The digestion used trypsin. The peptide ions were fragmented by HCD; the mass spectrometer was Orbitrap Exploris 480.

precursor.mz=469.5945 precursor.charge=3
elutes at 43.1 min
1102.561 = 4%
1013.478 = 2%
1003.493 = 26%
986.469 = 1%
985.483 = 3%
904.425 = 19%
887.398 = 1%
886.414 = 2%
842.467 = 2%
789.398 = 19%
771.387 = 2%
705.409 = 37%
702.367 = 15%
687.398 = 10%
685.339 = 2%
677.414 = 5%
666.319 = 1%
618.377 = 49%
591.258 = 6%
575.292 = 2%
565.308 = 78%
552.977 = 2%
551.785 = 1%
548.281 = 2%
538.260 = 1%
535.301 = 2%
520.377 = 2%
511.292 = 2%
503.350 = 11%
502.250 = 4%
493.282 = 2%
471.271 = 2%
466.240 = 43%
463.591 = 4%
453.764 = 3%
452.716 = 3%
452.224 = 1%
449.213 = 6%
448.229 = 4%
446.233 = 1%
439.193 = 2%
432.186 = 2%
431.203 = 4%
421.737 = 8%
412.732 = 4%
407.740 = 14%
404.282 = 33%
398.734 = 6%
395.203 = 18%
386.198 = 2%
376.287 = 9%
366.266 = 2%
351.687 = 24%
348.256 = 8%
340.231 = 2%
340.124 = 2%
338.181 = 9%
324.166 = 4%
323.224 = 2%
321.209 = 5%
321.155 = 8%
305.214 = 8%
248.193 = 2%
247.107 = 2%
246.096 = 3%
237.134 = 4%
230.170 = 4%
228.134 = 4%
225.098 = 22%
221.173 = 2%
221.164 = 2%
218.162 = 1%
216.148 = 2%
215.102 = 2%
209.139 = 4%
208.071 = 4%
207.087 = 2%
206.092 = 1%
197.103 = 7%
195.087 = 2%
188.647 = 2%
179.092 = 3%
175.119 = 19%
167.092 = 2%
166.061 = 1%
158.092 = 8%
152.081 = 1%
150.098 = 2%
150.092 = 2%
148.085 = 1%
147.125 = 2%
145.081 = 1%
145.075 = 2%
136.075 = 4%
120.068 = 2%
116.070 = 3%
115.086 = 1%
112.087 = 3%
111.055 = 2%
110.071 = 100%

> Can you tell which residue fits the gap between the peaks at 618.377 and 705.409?
With a residue mass of 87.032, serine (S) matches the gap of 87.032.

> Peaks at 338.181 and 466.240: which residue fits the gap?
Here the gap is 128.059, a match for glutamine (Q) with its residue mass of 128.059.

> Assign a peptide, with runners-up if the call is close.
* (+304.21)-VVDSHVQYR - 99%

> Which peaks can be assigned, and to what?
y1	175.119
y2	338.181
y3	466.240
y4	565.308
y5	702.367
y5^2+	351.687
y6	789.398
y6^2+	395.203
y7	904.425
y7^2+	452.716
y8	1003.493
y8^2+	502.250
b1	404.282
b2	503.350
b3	618.377
b4	705.409
b5	842.467
b5^2+	421.737
b6^2+	471.271
b7^2+	535.301
y1-NH3	158.092
y2-NH3	321.155
y3-H2O	448.229
y3-NH3	449.213
y4-NH3	548.281
y5-NH3	685.339
y6-H2O	771.387
y6-H2O^2+	386.198
y7-H2O	886.414
y7-NH3	887.398
y8-H2O	985.483
y8-NH3	986.469
b4-H2O	687.398
b5-H2O^2+	412.732
a1	376.287
a4	677.414
precursor-H2O^3+	463.591
SH-CO internal	197.103
SH-H2O internal	207.087
HV-CO internal	209.139
VD internal	215.102
SH internal	225.098
VQ internal	228.134
HV internal	237.134
SHV internal	324.166
DSH internal	340.124
VDSH internal	439.193
SHVQ internal	452.224
imm H	110.071
imm R-NH3	112.087
imm Y	136.075
tag ion	305.214

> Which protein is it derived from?
Pre-mRNA-processing-splicing factor 8 (PRPF8, Q6P2Q9), residues 557 to 565.

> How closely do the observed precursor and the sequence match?
The mass error is -1.5 ppm, as the calculated m/z is 469.5952.